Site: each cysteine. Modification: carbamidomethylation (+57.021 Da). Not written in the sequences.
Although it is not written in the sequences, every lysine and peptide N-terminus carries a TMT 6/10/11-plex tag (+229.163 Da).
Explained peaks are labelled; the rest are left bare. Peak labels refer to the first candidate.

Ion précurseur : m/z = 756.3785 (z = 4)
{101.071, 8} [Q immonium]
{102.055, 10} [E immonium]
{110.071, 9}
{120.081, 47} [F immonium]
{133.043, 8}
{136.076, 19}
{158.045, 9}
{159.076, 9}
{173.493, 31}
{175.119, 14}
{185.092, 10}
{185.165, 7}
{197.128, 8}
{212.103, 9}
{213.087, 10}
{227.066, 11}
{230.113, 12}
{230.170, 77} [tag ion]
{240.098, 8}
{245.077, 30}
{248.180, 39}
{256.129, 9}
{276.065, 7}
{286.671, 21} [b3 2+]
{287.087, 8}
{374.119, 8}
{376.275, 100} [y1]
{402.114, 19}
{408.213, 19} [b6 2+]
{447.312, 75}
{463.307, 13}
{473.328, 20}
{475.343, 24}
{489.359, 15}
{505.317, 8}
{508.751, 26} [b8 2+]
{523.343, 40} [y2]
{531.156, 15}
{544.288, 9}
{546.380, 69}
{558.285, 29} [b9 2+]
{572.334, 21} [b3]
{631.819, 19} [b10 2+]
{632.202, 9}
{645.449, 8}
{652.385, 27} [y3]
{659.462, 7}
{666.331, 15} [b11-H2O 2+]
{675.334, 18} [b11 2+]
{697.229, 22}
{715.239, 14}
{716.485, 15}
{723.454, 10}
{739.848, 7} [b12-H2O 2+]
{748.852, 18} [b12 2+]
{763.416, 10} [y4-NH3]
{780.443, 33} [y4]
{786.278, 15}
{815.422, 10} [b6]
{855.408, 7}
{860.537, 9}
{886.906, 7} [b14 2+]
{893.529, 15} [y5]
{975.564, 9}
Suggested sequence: RADGAN[Deamidated]SNVFSM[Oxidation]FEQTQIQEFK
P(correct): 95%
Could also be: nothing close
Modified residues: deamidation on N6 and oxidation on M12 | Elemental formula: C126[13C]8H206N32[15N]2O43S | Error: -1.9 ppm | Explained intensity: 46% | Bonds covered: 13 of 21 | Neutral mass: 3021.485 Da

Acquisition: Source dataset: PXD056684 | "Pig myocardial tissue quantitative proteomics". This sample is of Sus scrofa domesticus origin. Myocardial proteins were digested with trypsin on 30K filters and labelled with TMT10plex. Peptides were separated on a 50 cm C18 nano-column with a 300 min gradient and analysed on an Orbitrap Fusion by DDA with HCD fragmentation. Conditions of this sample: strain: Large White; material: myocardial tissue. The digest was prepared with trypsin. Precursors were fragmented using HCD; instrument: Orbitrap Fusion.